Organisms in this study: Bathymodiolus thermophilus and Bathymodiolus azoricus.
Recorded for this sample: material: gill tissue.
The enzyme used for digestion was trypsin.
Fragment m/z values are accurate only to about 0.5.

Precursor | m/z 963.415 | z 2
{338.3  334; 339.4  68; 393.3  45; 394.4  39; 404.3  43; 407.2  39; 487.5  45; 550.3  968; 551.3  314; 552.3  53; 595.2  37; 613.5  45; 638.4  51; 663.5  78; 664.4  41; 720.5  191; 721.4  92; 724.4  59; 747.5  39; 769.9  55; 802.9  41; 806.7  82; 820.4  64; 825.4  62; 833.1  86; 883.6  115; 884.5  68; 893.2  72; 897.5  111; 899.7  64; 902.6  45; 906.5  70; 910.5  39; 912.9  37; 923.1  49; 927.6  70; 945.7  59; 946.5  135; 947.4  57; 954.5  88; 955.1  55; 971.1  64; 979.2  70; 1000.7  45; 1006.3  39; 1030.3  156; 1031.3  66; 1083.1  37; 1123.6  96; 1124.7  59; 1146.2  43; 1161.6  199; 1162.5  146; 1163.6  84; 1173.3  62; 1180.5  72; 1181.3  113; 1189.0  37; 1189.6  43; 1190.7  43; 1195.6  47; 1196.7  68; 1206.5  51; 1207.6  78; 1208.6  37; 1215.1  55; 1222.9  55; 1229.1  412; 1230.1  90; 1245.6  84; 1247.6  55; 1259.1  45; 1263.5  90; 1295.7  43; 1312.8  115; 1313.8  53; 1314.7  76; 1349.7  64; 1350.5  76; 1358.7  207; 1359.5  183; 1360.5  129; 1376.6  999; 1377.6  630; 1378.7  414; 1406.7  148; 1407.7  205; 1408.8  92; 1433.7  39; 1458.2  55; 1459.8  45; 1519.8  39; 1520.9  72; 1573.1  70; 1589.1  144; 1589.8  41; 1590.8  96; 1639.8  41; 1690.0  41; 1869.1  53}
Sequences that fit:
1) YDQLGGMMM[Oxidation]YGIPDYR 0.95
Modified residues: oxidation on M9
Molecular formula: C84H124N20O26S3
Calculated monoisotopic mass: 1924.8158 Da
Explained intensity: 48%
Bond coverage: 9 of 15
Measured neutral mass: 1924.815 Da
Stretches of unproven order: Y1-Q3, G6-M7, M8-M9, P13-D14, Y15-R16
Fragment ions: y2 (338.3) | b3 (407.2) | y4 (550.3) | y4 M+1 (551.3) | y5 (663.5) | y5 M+1 (664.4) | y6 (720.5) | y6 M+1 (721.4) | b7-H2O (747.5) | y7 (883.6) | y7 M+1 (884.5) | prec-H2O++ (954.5) | y9 (1161.6) | y9 M+1 (1162.5) | b10 (1206.5) | b11-H2O (1245.6) | b11 (1263.5) | y11 (1349.7) | b12-H2O (1358.7) | b12-H2O M+1 (1359.5) | b12 (1376.6) | b12 M+1 (1377.6) | y12 (1406.7) | y13 (1519.8)